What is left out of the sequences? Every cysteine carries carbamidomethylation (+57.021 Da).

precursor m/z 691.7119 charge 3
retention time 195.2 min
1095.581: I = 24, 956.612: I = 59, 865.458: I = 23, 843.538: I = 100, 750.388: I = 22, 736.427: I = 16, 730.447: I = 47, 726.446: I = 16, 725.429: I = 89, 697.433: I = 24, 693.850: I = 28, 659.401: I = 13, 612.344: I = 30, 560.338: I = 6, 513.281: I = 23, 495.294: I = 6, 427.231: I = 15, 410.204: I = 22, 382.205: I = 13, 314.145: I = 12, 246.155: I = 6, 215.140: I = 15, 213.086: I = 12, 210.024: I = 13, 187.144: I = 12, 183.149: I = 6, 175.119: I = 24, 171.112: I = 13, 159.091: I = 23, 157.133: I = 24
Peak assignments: [(736.427, "y6"), (865.458, "y7 +E"), (513.281, "b4"), (612.344, "b5 +V"), (725.429, "b6 +L"), (1095.581, "b10"), (697.433, "a6")]
Potential peptides:
1) RVQEVLPDTGIEYLIEAK, probability 60%
2) RVQEVLPDTGLEYLIEAK, probability 25%
I/L variants: identical fragment masses.
Measured neutral mass: 2072.114 Da

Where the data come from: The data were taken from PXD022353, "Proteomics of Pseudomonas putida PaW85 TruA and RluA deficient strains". In terms of species, the sample is from Pseudomonas putida KT2440. Recorded for this sample: strain: PaW85 (KT2440 isogenic); material: whole cells; genotype: truA deletion; medium: M9 glucose + casamino acids; time: mid-log phase. Proteolysis was carried out with trypsin. What were the spectra measured on? LTQ Orbitrap XL.